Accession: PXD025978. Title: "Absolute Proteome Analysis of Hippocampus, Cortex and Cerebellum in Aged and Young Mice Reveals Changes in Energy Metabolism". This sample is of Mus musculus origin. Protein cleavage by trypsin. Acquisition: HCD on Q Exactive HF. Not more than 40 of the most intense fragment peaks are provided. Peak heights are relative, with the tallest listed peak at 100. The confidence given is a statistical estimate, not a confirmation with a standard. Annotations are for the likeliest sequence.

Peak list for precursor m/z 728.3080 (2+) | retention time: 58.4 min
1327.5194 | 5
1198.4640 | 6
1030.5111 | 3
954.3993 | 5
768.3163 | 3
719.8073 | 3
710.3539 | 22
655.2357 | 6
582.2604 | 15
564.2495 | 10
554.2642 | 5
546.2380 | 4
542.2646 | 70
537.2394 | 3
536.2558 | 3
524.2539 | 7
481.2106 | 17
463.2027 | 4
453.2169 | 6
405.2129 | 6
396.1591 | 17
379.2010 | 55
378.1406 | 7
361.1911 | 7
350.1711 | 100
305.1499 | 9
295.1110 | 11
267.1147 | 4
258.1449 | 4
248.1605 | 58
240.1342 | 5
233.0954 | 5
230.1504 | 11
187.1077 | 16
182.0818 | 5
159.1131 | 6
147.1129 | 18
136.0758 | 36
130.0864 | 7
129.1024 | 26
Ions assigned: 147.1129 = y1 +K; 655.2357 = y6; 768.3163 = y7 +I; 954.3993 = y8 +W; 1198.4640 = y10 +ED; 1327.5194 = y11 +E; 258.1449 = b2 +KE; 129.1024 = y1-H2O; 130.0864 = y1-NH3; 240.1342 = b2-H2O; 230.1504 = a2
Call: KEEDWICCACQK
P(correct): 90%
Not ruled out: none
Intensity explained: 16% | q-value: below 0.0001 | Protein match: Myelin-associated oligodendrocyte basic protein (Mobp, Q9D2P8)